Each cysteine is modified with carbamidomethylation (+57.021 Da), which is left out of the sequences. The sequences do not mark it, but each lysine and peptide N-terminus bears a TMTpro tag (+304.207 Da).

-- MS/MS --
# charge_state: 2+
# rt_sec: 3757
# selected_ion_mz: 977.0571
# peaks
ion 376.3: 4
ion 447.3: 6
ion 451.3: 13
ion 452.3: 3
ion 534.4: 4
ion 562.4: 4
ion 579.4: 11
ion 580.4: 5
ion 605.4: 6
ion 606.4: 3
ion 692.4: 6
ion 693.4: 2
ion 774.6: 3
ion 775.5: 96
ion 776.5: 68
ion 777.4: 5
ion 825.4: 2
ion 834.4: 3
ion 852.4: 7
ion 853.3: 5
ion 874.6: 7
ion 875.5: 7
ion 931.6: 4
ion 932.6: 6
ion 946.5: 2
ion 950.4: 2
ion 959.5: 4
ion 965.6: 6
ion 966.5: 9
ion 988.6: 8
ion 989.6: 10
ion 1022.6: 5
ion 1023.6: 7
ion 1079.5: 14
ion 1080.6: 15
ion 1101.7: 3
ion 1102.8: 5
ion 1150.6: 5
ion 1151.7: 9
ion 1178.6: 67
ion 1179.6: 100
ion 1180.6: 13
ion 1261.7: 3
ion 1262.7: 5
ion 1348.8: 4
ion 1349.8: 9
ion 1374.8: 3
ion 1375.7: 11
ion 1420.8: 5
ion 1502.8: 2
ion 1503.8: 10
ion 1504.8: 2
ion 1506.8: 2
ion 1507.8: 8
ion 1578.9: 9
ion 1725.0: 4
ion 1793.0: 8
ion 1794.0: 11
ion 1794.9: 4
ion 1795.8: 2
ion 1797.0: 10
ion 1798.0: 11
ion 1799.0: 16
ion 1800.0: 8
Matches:
#1 AASASCLGGVPVQK	high, 99%
Formula: C72[13C]14H147N19[15N]4O25S
Precursor error: -0.7 ppm
Explained intensity: 43%
Taxon: Streptomyces formicae
Ions assigned: {"b1": 376.3, "b2": 447.3, "y1": 451.3, "y1 13C": 452.3, "b3": 534.4, "y2-NH3": 562.4, "y2": 579.4, "y2 13C": 580.4, "b4": 605.4, "b4 13C": 606.4, "b5": 692.4, "b5 13C": 693.4, "y4": 775.5, "b6-H2O": 834.4, "b6": 852.4, "y5": 874.6, "y6": 931.6, "b7": 965.6, "y7": 988.6, "b8": 1022.6, "b9": 1079.5, "y8": 1101.7, "a10": 1150.6, "b10": 1178.6, "y9": 1261.7, "y10": 1348.8, "b12": 1374.8, "b13": 1502.8, "y12": 1506.8}

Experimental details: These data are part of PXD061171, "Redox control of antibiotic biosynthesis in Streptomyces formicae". Taxonomy: Streptomyces formicae. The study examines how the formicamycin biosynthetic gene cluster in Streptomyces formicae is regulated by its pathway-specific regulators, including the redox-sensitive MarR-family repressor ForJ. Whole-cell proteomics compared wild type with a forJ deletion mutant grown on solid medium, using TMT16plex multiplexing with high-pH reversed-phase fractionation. Conditions of this sample: material: whole-cell biomass; medium: SFM agar; time: 5 days growth. Digest: trypsin. For these measurements the instrument was Orbitrap Eclipse and fragmentation was done by CID. Fragment masses are of low resolution, good to about 0.5 m/z.